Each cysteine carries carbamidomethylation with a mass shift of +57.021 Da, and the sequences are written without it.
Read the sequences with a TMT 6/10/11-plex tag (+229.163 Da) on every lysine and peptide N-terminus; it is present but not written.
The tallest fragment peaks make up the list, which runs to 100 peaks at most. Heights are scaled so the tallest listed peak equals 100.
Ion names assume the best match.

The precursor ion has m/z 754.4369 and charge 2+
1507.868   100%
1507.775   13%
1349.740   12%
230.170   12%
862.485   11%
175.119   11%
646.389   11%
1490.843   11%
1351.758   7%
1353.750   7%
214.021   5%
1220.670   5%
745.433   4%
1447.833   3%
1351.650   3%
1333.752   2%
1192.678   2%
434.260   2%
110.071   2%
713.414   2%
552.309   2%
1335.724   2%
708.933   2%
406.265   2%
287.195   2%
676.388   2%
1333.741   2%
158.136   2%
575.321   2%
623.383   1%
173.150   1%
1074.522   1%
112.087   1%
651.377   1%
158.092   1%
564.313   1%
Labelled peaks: 175.119 = y1, 646.389 = y6, 862.485 = b3, 575.321 = b6^2, 1220.670 = b7, 1333.752 = b8, 158.092 = y1-NH3, 1192.678 = a7, 745.433 = precursor-H2O^2, 1507.868 = precursor, 112.087 = imm. R-NH3, 230.170 = whole tag
What it could be: {"CKDISSALR": 0.98}
Precursor mass error: -0.1 ppm | Cleavages seen: 4 of 8 | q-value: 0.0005 | Source protein: Ribonuclease inhibitor (RNH1, P13489) | Residues: 45-53 | Taxon: Homo sapiens | Measured neutral mass: 1506.859 Da | Order taken from the database: C1-D3, I4-S6

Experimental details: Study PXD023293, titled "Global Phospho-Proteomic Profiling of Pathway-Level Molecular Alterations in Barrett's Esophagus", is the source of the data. Origin (species): Homo sapiens. Sample conditions: material: esophageal biopsy; multiplexed: Barrett's esophagus, paired adjacent normal and non-Barrett's control biopsies. The protease used was trypsin. MS instrument: Q Exactive HF-X. The software merged each recognised isotope cluster into one peak at charge 1.